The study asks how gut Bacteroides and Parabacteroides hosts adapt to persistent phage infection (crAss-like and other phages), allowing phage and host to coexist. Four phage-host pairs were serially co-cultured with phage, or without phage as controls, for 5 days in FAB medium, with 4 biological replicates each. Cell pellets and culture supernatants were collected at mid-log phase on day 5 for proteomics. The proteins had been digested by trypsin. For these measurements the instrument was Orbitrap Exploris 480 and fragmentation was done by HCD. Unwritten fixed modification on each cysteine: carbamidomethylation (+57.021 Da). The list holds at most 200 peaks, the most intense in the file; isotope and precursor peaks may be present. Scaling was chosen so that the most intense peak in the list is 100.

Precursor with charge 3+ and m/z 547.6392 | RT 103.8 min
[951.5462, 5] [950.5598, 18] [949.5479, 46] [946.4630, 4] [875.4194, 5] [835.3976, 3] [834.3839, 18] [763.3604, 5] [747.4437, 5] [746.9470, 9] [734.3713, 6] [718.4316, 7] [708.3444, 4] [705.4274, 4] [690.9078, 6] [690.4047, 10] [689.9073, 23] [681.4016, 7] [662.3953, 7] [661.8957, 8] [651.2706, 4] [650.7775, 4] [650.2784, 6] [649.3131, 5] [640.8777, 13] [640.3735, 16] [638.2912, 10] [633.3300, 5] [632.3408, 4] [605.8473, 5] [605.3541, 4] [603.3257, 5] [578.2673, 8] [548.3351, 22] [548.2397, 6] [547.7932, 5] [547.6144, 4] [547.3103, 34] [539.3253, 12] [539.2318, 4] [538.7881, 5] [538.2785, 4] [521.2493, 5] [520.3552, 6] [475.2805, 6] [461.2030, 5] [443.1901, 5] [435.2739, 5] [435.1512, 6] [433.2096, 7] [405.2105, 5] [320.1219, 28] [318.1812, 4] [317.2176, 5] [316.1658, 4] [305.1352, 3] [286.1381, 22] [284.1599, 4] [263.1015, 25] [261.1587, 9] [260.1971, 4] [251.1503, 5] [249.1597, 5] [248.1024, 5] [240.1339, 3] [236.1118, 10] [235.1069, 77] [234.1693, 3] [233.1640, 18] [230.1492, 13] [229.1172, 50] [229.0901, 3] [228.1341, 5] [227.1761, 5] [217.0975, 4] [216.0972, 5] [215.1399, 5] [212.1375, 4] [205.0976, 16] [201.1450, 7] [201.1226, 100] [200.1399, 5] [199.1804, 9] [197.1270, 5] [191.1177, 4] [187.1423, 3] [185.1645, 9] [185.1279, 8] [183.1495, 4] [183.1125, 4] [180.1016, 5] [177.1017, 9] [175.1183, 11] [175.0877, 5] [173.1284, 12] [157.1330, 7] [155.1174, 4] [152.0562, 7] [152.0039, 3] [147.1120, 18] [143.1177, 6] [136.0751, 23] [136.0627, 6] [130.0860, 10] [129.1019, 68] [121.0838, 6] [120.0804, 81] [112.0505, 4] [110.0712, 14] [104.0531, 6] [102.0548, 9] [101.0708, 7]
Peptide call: DFVTTKPFQFLGIK 99%
Modifications: none
Theoretical neutral mass: 1639.8974 Da
Error: -1.0 ppm
Intensity explained: 37%
Backbone bonds with an ion: 8 of 13
Order not fixed by the main ion series: D1-F2, P7-F8, Q9-L11
Annotation:
101.0708,imm Q
120.0804,imm F
121.0838,imm F 13C
129.1019,y1-H2O
130.0860,y1-NH3
147.1120,y1
235.1069,a2
236.1118,a2 13C
260.1971,y2
263.1015,b2
317.2176,y3
318.1812,int(FLG)
475.2805,y8++
539.3253,y9++
640.3735,y11++
640.8777,y11++ 13C
689.9073,y12++
690.4047,y12++ 13C
690.9078,y12++ 13C2
705.4274,y6
949.5479,y8
950.5598,y8 13C